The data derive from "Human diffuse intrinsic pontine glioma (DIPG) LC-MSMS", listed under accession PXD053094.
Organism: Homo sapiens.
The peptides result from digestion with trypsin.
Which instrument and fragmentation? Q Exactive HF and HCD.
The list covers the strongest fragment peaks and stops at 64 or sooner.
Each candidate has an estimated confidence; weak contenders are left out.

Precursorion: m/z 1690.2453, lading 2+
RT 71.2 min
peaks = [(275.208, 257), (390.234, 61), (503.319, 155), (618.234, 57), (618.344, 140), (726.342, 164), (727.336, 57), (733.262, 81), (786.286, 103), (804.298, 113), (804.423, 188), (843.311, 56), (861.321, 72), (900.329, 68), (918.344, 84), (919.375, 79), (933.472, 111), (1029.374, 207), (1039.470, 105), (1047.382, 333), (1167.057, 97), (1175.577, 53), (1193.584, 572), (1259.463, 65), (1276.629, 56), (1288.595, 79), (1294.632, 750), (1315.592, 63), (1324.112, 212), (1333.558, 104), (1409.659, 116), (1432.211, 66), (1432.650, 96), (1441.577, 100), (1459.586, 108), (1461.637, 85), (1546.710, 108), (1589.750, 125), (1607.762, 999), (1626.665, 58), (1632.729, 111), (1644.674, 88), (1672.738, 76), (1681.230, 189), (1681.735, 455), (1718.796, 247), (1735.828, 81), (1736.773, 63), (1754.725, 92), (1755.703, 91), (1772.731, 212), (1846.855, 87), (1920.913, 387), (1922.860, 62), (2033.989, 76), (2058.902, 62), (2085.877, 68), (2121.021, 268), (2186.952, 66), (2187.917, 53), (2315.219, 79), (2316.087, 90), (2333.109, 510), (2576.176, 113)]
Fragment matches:
275.208	y2
390.234	y3
503.319	y4
618.344	y5
804.423	y6
933.472	y7
1193.584	y9
1294.632	y10
1409.659	y11
1607.762	y13
1735.828	y14
1920.913	y16
2033.989	y17
2121.021	y18
2333.109	y20
1167.057	y20^2
2576.176	y23
1288.595	y23^2
1324.112	y24^2
1546.710	y28^2
1632.729	y30^2
618.234	b6
733.262	b7
804.298	b8
861.321	b9
918.344	b10
1047.382	b11
1259.463	b13
1459.586	b15
1644.674	b17
1772.731	b18
2085.877	b21
1175.577	y9-18
1276.629	y10-18
1589.750	y13-18
1718.796	y14-17
1846.855	y15-17
2316.087	y20-17
1315.592	y24-17^2
786.286	b8-18
843.311	b9-18
900.329	b10-18
1029.374	b11-18
1441.577	b15-18
1626.665	b17-18
1754.725	b18-18
1755.703	b18-17
1681.230	precursor-18^2
1681.735	precursor-17^2
Best match: DGDTQTDAGGEPDSLGQQPTDTPYEWDLDKK (confidence 0.99)
Modifications: none; Calculated mass: 3378.4648 Da; Precursor mass error: +3.3 ppm; Matched intensity: 88%; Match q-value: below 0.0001; Protein match: 17S U2 SnRNP complex component HTATSF1 (HTATSF1, O43719)